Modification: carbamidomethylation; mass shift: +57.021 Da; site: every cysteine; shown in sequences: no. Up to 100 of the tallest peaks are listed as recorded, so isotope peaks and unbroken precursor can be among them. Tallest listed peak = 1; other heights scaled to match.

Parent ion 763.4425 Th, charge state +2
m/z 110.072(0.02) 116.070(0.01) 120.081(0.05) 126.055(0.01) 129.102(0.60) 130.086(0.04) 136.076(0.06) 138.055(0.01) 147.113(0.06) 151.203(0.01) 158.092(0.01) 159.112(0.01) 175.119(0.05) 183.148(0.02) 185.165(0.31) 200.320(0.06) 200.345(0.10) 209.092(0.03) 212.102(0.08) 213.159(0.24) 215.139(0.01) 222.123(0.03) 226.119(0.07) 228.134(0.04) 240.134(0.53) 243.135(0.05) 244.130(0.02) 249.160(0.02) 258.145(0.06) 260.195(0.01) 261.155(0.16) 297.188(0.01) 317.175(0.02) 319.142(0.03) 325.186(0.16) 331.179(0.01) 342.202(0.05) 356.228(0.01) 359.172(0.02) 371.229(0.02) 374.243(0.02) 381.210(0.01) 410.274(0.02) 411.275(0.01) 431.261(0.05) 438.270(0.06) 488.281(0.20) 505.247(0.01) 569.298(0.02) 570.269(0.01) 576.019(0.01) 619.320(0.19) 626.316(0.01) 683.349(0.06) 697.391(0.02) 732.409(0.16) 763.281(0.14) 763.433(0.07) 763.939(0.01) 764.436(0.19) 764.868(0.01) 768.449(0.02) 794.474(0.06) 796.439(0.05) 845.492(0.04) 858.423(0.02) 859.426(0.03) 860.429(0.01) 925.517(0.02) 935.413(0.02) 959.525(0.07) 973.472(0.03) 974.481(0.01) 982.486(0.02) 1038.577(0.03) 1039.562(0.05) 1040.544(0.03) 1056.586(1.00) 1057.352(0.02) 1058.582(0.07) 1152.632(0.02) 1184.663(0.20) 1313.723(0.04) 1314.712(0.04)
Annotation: y1 147.113 | y2 261.155 | y3 374.243 | y4 431.261 | y5 488.281 | y6 619.320 | y7 732.409 | y8 845.492 | y9 959.525 | y10 1056.586 | y12 1313.723 | b2 213.159 | b3 342.202 | b7 794.474 | b11 1152.632 | y1-H2O 129.102 | y1-NH3 130.086 | y2-NH3 244.130 | y3-H2O 356.228 | y10-NH3 1039.562 | a2 185.165 | PN internal 212.102 | LE-CO internal 215.139 | NI internal 228.134 | EK-H2O internal 240.134 | LE internal 243.135 | EK internal 258.145 | PNI internal 325.186 | IMGG internal 359.172 | LEK internal 371.229 | PNII internal 438.270
Sequence: VLEKPNIIMGGINK
Assignment confidence: 99%
Alternatives: none
Modifications: none | Chemical formula: C68H120N18O19S | Monoisotopic mass: 1524.8698 Da | Error: +0.4 ppm | Intensity explained: 70% | Precursor neutral mass: 1524.870 Da

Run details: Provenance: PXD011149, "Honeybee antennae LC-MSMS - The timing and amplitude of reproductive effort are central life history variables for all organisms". Source species: Apis mellifera. Enzymatic digestion was performed using trypsin. The data come from Q Exactive.